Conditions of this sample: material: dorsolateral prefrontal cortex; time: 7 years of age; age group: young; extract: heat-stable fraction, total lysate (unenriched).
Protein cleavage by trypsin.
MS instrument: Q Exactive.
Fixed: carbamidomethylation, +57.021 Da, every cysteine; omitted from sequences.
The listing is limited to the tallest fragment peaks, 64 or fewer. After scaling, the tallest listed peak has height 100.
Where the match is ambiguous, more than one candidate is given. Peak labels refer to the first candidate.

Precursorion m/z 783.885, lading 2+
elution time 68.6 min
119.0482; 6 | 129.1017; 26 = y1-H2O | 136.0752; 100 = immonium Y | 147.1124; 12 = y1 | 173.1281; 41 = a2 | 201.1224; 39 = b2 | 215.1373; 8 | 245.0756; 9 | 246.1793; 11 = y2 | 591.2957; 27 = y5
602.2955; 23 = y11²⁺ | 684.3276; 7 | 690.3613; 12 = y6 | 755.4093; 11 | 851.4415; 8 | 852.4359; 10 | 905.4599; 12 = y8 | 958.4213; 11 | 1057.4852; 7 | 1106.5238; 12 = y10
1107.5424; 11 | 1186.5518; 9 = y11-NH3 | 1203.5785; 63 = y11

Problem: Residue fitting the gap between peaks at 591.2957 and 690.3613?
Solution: They sit 99.0656 apart, and that matches valine (V) (residue mass 99.0684).

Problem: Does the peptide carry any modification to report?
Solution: Modifications to report: none.

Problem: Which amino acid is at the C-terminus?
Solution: The residue is lysine (K).

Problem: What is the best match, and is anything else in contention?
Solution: SLYPSNSQVSEEVK (confidence 99%)

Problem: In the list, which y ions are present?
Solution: y1, y2, y5, y6, y8, y10 and y11.